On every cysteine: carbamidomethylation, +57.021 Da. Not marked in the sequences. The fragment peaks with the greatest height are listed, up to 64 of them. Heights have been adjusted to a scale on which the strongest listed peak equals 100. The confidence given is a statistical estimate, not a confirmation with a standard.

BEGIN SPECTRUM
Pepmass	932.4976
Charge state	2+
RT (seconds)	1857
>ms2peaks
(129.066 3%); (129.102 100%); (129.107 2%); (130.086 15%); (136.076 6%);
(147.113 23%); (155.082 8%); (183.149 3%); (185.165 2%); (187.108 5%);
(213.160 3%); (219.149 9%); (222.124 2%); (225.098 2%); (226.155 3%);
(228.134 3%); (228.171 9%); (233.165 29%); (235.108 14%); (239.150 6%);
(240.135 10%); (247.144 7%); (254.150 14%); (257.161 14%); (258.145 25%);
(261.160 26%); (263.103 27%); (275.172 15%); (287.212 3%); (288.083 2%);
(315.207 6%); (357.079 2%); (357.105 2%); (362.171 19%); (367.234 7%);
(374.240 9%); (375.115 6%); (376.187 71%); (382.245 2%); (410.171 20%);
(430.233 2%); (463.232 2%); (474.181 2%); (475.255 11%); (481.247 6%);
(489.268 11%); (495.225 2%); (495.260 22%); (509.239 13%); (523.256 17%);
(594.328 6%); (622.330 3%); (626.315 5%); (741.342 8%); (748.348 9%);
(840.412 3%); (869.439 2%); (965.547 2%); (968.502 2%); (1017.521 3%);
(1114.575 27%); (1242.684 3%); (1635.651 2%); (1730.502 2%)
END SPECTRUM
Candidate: IFDFVKPGVISGDDVQK (near certain)
PTMs: none
Formula: C86H134N20O26
Intensity explained: 85%
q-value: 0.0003
Neutral mass: 1862.981 Da
What each peak is: 129.102 y1-H2O, 130.086 y1-NH3, 147.113 y1, 155.082 int(PG), 185.165 int(VI-CO), 213.160 int(VI), 219.149 int(FV-CO), 226.155 int(KP), 228.134 int(VQ), 228.171 int(VK), 233.165 a2, 235.108 int(FD-CO), 247.144 int(FV), 254.150 int(PGV), 257.161 y2-H2O, 258.145 y2-NH3, 261.160 b2, 263.103 int(FD), 275.172 y2, 288.083 int(GDD), 362.171 int(DFV), 367.234 int(PGVI), 374.240 y3, 375.115 int(SGDD), 376.187 b3, 382.245 int(VKPG), 410.171 int(FDF), 489.268 y4, 495.260 a4, 509.239 int(FDFV), 523.256 b4, 594.328 a5, 622.330 b5, 748.348 y7, 1017.521 y10, 1114.575 y11

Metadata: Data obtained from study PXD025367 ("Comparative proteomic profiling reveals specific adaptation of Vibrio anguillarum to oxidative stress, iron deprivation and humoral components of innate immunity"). The sample originates from Vibrio anguillarum. Proteolytic enzyme: trypsin. MS2 spectra: HCD, acquired on Q Exactive.